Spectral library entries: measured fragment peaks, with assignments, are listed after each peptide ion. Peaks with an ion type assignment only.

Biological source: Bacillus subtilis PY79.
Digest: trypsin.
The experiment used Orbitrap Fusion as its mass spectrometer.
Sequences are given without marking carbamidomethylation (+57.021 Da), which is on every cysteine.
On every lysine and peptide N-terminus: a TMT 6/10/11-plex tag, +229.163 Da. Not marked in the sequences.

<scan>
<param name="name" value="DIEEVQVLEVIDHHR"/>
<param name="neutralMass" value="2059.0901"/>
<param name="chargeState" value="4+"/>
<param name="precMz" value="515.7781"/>
<mz>101.071 102.055 110.072 175.119 185.165 200.140 201.124 211.108 213.160 228.135 229.119 230.171 243.135 312.179 324.193 339.178 342.203 345.198 430.288 449.238 458.283 546.255 547.240 559.330 564.265 587.326 659.340 677.350 688.373 698.359 716.368 758.407 776.418 787.442 815.437 887.450 905.461 943.495 1000.535 1018.545</mz>
<rel>4 10 3 13 9 9 6 3 6 7 3 11 16 9 5 3 8 16 8 52 23 3 3 7 37 47 8 24 18 4 100 6 19 4 18 11 25 11 6 16</rel>
<ann>"immonium Q" "immonium E" "immonium H" "y1" "int VL-CO" "int VQ-CO" "int EV-CO" "int EV-H2O" "int VL" "int VQ" "int EV" "whole tag" "int IE" "y2" "int VLE-H2O" "y5++" "int VLE" "b1" "a2" "y3" "b2" "y4-H2O" "y4-NH3" "a3" "y4" "b3" "y5-H2O" "y5" "a4" "b4-H2O" "b4" "y6-H2O" "y6" "a5" "b5" "y7-H2O" "y7" "b6" "y8-H2O" "y8"</ann>
</scan>
Est. probability: 99%

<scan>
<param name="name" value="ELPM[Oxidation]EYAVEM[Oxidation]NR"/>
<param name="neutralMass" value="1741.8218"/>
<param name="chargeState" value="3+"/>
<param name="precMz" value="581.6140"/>
<mz>102.055 136.076 175.119 230.171 245.096 272.136 277.086 289.163 331.219 359.214 372.200 374.139 436.199 444.303 472.298 501.243 565.242 569.352 600.312 652.389 664.310 671.349 716.387 735.347 781.431 817.435 834.412 845.430 898.410 944.496 963.455 1015.533 1027.454</mz>
<rel>4 34 5 8 4 4 2 3 3 23 8 7 4 9 100 17 12 20 29 16 14 44 17 17 40 6 18 33 4 5 12 3 2</rel>
<ann>"immonium E" "immonium Y" "y1" "whole tag" "int PM[Oxidation]" "y2-NH3" "int M[Oxidation]E" "y2" "a1" "b1" "y3-CH4SO" "int PM[Oxidation]E" "y3" "a2" "b2" "y4-CH4SO" "y4" "b3" "y5-CH4SO" "b4-CH4SO" "y5" "y6-CH4SO" "b4" "y6" "b5-CH4SO" "a5" "y7-CH4SO" "b5" "y7" "b6-CH4SO" "y8-CH4SO" "b7-CH4SO" "y8"</ann>
</scan>
Est. probability: 99%